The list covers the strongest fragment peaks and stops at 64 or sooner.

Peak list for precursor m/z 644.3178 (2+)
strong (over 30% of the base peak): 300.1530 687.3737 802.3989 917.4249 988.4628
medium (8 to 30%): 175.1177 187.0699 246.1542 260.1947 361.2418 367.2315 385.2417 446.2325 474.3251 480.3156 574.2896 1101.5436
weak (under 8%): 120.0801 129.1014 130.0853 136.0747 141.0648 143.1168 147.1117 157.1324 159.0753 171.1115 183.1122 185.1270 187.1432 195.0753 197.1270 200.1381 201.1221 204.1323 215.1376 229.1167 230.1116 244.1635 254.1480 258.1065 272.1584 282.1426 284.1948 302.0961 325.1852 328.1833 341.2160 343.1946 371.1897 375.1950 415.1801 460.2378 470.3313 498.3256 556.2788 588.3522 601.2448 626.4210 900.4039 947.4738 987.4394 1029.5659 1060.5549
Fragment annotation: 175.1177 = y1 +R, 246.1542 = y2 +A, 375.1950 = y3 +E, 446.2325 = y4 +A, 574.2896 = y5 +Q, 687.3737 = y6 +L, 802.3989 = y7 +D, 917.4249 = y8 +D, 988.4628 = y9 +A, 1101.5436 = y10 +L, 187.0699 = b2 +AD, 300.1530 = b3 +L, 371.1897 = b4 +A, 601.2448 = b6 +DD, 556.2788 = y5-H2O, 900.4039 = y8-NH3, 282.1426 = b3-H2O, 159.0753 = a2, 272.1584 = a3, 343.1946 = a4, 157.1324 = int LA-CO, 185.1270 = int LA, 201.1221 = int DL-CO, 229.1167 = int DL, 302.0961 = int ADD, 415.1801 = int DLAD
Best match: ADLADDLQAEAR
Assignment confidence: strong
Bonds covered: 10 of 11 | From protein: Protein ACTIVITY OF BC1 COMPLEX KINASE 3, chloroplastic (ABC1K3, Q9MA15) | Protein positions: 74-85 | Observed mass: 1286.621 Da

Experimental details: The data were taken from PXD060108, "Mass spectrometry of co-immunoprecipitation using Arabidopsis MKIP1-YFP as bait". Sample species: Arabidopsis thaliana. Conditions of this sample: strain: Col-0; extract: anti-YFP co-immunoprecipitate. Peptides were produced with trypsin as the protease. The measurements were made on Q Exactive. Fragment m/z values are singly charged equivalents where a charge could be assigned, and as recorded otherwise.